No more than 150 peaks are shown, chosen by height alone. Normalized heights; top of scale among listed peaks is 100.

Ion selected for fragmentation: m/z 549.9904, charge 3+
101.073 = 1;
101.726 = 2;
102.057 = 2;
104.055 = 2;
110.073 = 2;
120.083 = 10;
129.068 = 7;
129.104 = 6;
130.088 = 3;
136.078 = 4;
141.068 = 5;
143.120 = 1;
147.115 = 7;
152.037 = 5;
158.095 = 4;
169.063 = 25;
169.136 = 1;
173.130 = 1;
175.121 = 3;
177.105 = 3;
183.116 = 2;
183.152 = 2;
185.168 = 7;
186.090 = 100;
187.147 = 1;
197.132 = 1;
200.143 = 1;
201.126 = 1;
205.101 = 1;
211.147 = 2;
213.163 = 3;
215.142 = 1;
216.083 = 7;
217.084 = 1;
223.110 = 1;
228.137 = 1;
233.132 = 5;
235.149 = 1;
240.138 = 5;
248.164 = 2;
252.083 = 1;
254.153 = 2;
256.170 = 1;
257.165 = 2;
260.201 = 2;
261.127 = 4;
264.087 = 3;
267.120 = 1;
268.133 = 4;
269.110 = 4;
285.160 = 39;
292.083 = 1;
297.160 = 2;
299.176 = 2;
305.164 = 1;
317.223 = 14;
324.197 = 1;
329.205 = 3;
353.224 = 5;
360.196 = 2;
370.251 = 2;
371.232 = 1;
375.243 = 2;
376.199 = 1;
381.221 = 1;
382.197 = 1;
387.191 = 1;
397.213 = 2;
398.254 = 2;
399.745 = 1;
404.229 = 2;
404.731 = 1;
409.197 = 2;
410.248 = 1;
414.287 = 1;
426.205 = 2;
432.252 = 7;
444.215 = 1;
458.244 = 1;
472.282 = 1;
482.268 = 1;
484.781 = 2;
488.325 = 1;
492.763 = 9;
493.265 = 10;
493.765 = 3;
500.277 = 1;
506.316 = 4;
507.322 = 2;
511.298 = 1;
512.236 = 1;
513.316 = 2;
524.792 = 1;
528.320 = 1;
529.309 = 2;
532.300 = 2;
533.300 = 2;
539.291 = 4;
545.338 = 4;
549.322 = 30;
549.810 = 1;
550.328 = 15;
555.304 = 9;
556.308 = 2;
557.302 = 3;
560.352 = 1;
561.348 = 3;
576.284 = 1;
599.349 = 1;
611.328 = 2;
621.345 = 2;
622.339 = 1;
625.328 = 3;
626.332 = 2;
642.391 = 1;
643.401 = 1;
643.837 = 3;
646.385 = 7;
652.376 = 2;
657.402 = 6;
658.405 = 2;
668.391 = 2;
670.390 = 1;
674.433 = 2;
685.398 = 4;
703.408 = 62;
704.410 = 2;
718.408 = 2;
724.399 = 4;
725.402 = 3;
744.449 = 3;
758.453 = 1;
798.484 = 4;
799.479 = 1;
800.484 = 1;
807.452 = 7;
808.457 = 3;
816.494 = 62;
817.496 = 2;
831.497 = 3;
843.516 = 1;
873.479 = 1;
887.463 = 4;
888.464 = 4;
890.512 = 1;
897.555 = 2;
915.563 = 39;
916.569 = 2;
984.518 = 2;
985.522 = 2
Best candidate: KATIFLTDTPAQITK
Confidence: 90%
Calculated mass: 1646.9243 Da | Error: +15.2 ppm | Bond coverage: 9 of 14 | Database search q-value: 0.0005 | From protein: Tryptophan--tRNA ligase (trpS, A0A1D2LWH5) | Residues: 202-216 | Taxon: Brochothrix thermosphacta
Peak annotations: 101.073 -> immonium Q, 120.083 -> immonium F, 129.104 -> y(1)-H2O, 130.088 -> y(1)-NH3, 147.115 -> y(1), 183.116 -> b(2)-NH3, 200.143 -> b(2), 248.164 -> y(2), 329.205 -> y(6)^2+, 472.282 -> y(4)-NH3, 560.352 -> y(5), 561.348 -> b(5), 657.402 -> y(6), 658.405 -> y(6) iso1, 674.433 -> b(6), 758.453 -> y(7), 873.479 -> y(8), 890.512 -> b(8)
Probable co-eluting peptide: GQVLGTIDGLK/2 at m/z 550.83, with 186.090 -> b(2), 260.201 -> y(2), 285.160 -> b(3), 317.223 -> y(3), 432.252 -> y(4), 545.338 -> y(5), 646.385 -> y(6), 703.408 -> y(7), 816.494 -> y(8), 915.563 -> y(9)

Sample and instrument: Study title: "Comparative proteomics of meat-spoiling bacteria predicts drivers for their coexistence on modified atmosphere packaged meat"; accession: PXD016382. Sample details: material: bacterial cells; medium: meat simulation medium; time: exponential growth phase. Protease used: trypsin. Setup: Q Exactive HF-X, HCD.